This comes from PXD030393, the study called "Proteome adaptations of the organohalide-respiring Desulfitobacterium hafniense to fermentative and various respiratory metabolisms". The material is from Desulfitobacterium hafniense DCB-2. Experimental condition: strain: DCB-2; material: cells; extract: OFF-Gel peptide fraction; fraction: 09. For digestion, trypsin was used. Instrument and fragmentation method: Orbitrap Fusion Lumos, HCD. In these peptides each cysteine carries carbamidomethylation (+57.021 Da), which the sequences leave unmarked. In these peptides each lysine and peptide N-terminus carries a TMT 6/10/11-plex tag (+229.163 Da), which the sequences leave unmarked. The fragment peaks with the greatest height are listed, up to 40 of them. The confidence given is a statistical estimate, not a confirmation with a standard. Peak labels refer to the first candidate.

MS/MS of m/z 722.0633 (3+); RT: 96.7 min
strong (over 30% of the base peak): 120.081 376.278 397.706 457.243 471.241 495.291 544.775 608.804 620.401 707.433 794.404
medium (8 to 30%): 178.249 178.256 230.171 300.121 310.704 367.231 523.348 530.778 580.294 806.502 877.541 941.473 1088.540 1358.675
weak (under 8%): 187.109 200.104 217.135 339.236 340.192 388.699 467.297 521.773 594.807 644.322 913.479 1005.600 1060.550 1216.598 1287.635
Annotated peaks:
m/z 376.278: y1
m/z 523.348: y2
m/z 620.401: y3
m/z 310.704: y3 2+
m/z 707.433: y4
m/z 806.502: y5
m/z 877.541: y6
m/z 1005.600: y8
m/z 367.231: b1
m/z 495.291: b2
m/z 340.192: b4 2+
m/z 794.404: b5
m/z 397.706: b5 2+
m/z 941.473: b6
m/z 471.241: b6 2+
m/z 1088.540: b7
m/z 544.775: b7 2+
m/z 580.294: b8 2+
m/z 1216.598: b9
m/z 608.804: b9 2+
m/z 1287.635: b10
m/z 644.322: b10 2+
m/z 1358.675: b11
m/z 388.699: b5-H2O 2+
m/z 339.236: a1
m/z 467.297: a2
m/z 913.479: a6
m/z 1060.550: a7
m/z 187.109: int. VS
m/z 200.104: int. AGA
m/z 300.121: int. PSD
m/z 120.081: imm F
m/z 230.171: intact tag
Putative peptide: HQPSDFFAGAAVSPFK
Estimated confidence: 0.99
Modified residues: only the fixed ones | Precursor error: +7.5 ppm | Source protein: Methylenetetrahydrofolate reductase (Dhaf_0077, B8FY41) | Location: 157-172 | Peptide ends: one end was not made by the enzyme | Residues whose order the peaks leave open: P3-S4